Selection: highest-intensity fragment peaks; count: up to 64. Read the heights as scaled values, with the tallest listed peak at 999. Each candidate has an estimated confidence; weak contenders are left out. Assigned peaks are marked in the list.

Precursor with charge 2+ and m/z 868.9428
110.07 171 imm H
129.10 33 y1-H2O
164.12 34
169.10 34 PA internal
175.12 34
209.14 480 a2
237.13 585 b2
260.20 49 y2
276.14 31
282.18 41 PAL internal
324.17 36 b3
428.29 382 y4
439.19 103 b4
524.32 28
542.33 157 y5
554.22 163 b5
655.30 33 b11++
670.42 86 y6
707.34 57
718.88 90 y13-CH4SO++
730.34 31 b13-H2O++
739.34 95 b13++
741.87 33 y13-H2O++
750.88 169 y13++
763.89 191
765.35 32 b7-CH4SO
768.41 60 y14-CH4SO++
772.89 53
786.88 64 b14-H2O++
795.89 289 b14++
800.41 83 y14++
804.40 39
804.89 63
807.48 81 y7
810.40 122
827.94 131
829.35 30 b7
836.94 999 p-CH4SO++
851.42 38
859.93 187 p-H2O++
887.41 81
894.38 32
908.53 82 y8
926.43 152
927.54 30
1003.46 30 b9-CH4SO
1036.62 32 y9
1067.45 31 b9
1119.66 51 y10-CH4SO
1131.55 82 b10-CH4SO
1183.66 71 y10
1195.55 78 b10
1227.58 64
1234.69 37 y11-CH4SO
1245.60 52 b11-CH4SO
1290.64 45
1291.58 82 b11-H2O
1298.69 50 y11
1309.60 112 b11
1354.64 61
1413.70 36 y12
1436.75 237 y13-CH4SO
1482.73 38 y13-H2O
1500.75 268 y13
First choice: HVSDDM(ox)KTHKNPALK
Confidence in the match: near certain, 99%
Alternatives: n/a
Mods: oxidation on M6
Chemical formula: C73H121N23O24S
Mass error: +2.0 ppm
Share of listed intensity explained: 82%
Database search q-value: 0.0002
Protein: Adenylyl cyclase-associated protein 1 (CAP1, Q01518)
Taxon: Homo sapiens
Neutral mass: 1735.871 Da

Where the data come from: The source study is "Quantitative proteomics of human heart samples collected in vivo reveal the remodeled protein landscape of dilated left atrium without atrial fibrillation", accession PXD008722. Sample species: Homo sapiens. Proteins were subjected to digestion with trypsin. Fragmentation was carried out by HCD, with Q Exactive as the instrument.